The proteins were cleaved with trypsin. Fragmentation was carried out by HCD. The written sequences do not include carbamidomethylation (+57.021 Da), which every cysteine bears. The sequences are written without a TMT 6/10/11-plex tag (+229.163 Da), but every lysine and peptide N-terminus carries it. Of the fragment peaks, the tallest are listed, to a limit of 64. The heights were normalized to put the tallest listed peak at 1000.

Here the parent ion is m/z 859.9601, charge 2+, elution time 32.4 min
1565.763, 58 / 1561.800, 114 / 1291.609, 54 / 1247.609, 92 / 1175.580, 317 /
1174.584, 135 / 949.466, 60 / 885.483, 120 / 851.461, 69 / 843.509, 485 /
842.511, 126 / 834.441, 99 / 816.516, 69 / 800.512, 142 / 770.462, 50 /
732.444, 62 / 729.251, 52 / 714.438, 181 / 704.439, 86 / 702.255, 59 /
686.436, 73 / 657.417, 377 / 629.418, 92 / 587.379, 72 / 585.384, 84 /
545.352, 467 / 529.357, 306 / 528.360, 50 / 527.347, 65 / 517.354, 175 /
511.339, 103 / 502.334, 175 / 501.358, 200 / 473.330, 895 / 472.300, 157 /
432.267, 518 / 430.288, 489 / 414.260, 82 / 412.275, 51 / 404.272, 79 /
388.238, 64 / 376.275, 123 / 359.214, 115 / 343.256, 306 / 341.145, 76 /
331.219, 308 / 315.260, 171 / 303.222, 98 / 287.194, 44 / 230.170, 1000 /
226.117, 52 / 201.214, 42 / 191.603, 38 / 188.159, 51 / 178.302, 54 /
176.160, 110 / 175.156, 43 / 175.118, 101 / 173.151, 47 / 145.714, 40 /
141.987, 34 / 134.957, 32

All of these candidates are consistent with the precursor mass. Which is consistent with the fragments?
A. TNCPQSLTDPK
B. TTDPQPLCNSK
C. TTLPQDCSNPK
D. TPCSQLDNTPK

C
Count the b and y ions that match: 3 for A, 3 for B, 11 for C and 3 for D.

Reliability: 99%
Peak assignments:
| m/z | ion |
|---|---|
| 230.170 | intact tag |
| 303.222 | a1 |
| 331.219 | b1 |
| 341.145 | internal PQD |
| 376.275 | y1 |
| 404.272 | a2 |
| 414.260 | b2-H2O |
| 432.267 | b2 |
| 473.330 | y2 |
| 517.354 | a3 |
| 527.347 | b3-H2O |
| 545.352 | b3 |
| 587.379 | y3 |
| 702.255 | internal PQDCSN |
| 770.462 | b5 |
| 834.441 | y5 |
| 851.461 | precursor-NH3++ |
| 885.483 | b6 |
| 949.466 | y6 |
| 1174.584 | y8 |